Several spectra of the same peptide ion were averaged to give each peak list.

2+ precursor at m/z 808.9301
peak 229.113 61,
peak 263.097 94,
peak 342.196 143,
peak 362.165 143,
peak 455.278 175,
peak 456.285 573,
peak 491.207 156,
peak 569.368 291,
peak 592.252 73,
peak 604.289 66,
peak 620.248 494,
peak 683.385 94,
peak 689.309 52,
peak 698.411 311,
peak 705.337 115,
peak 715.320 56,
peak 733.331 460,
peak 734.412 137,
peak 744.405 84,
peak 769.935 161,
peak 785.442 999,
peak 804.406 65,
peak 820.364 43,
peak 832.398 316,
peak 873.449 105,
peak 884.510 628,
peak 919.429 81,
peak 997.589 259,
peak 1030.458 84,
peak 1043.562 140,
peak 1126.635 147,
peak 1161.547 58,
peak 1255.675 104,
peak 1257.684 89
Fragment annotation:
ion	m/z
y4	456.285
y5 +I	569.368
y6 +E	698.411
y7 +S	785.442
y8 +V	884.510
y9 +L	997.589
y10 +E	1126.635
y11 +E	1255.675
b2 +DF	263.097
b3 +V	362.165
b4 +E	491.207
b5 +E	620.248
b6 +L	733.331
b7 +V	832.398
b8 +S	919.429
b10 +EI	1161.547
b6-18	715.320
b9-18	1030.458
a5	592.252
a6	705.337
a7	804.406
internal VE	229.113
internal ELV	342.196
Proposed sequence: DFVEELVSEIPAIR (0.99)
Monoisotopic mass: 1615.8457 Da
Bond coverage: 9 of 13
Stretches of unproven order: D1-F2, P11-R14

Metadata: The biological source of the sample is Zea mays. The fragmentation method was CID.